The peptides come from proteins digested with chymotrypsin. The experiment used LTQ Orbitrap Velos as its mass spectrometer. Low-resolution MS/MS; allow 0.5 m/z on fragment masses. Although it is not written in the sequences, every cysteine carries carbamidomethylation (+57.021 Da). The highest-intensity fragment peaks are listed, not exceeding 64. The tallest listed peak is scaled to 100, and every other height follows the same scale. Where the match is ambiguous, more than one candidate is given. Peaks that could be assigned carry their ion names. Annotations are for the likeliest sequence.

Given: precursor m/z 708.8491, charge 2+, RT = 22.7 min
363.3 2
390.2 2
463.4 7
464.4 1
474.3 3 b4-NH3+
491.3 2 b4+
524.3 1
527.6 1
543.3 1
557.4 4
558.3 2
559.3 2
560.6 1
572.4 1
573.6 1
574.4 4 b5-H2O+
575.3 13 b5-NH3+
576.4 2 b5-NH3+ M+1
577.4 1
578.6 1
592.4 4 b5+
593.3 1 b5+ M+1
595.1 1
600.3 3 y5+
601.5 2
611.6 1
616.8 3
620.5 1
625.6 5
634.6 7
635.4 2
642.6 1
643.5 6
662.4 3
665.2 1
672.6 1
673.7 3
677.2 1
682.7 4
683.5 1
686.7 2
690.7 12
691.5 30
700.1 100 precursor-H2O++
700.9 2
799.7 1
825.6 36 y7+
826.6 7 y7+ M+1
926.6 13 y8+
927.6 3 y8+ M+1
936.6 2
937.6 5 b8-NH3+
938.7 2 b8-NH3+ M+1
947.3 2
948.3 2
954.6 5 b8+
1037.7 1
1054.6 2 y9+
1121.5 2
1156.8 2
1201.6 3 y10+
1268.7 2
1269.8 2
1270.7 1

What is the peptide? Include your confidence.
QSFQTPQHPSFL (99%)

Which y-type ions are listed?
y5, y7, y8, y9 and y10.

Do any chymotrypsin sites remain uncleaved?
The chain stayed uncut after F3 and F11, which makes 2.

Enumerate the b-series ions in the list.
b4, b5 and b8.

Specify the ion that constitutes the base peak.
The peak at m/z 700.1 is the ion precursor-H2O++, which here means the whole peptide after loss of water.